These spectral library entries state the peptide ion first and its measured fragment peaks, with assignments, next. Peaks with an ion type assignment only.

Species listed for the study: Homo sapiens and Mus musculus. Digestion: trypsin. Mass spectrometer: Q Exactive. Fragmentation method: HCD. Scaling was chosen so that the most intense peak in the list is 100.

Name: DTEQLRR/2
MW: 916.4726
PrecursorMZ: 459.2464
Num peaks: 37
101.071 3 Imm-Q
102.055 5 Imm-E
112.087 6 Imm-R-NH3
157.109 1 y1-H2O+
158.093 2 y1-NH3+
175.119 36 y1+
189.087 19 a2+
199.071 8 b2-H2O+
203.103 3 internal TE-CO
213.088 3 internal TE-H2O
217.082 10 b2+
231.098 4 internal TE
240.098 3 internal EQ-H2O
242.150 2 internal QL
258.109 3 internal EQ
278.172 3 y4-NH3++
286.685 22 y4++
314.193 6 y2-NH3+
328.114 5 b3-H2O+
331.218 2 y2+
342.693 3 y5-NH3++
346.125 2 b3+
351.207 8 y5++
392.726 3 y6-H2O++
393.218 7 y6-NH3++
401.730 100 y6++
427.277 10 y3-NH3+
444.303 2 y3+
450.240 9 precursor-H2O++
450.733 18 precursor-NH3++
474.180 2 b4+
555.336 15 y4-NH3+
572.361 2 y4+
684.379 13 y5-NH3+
701.405 1 y5+
715.370 4 a6+
743.368 7 b6+
Certainty: 90%

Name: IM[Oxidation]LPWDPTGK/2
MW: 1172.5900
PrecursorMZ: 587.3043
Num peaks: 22
129.102 30 y1-H2O+
130.086 11 y1-NH3+
147.113 23 y1+
159.092 5 Imm-W
186.124 6 y2-H2O+
197.128 27 b2-CH4SO+
204.134 24 y2+
233.131 16 a2+
261.127 100 b2+
305.182 6 y3+
310.214 7 b3-CH4SO+
374.212 16 b3+
384.225 10 y4-H2O+
399.166 16 internal PWD
400.700 13 y7++
402.235 80 y4+
512.249 9 internal LPWD
517.262 16 y5+
782.377 6 y7-H2O+
800.394 72 y7+
913.481 36 y8+
1060.511 4 y9+
Certainty: 99%

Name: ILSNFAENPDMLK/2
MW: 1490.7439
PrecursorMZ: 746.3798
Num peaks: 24
102.055 10 Imm-E
104.053 5 Imm-M
120.081 34 Imm-F
129.102 27 y1-H2O+
130.087 16 y1-NH3+
147.113 31 y1+
199.181 100 a2+
227.176 50 b2+
260.196 13 y2+
314.206 9 b3+
315.167 7 internal LSN
344.129 6 internal PDM
349.150 13 internal SNF
391.240 12 y3+
420.188 5 internal SNFA
457.210 6 internal PDML
603.319 44 y5+
717.358 24 y6+
846.405 25 y7+
917.439 44 y8+
1064.507 21 y9+
1178.557 11 y10+
1248.559 6 y11-NH3+
1265.584 40 y11+
Certainty: 99%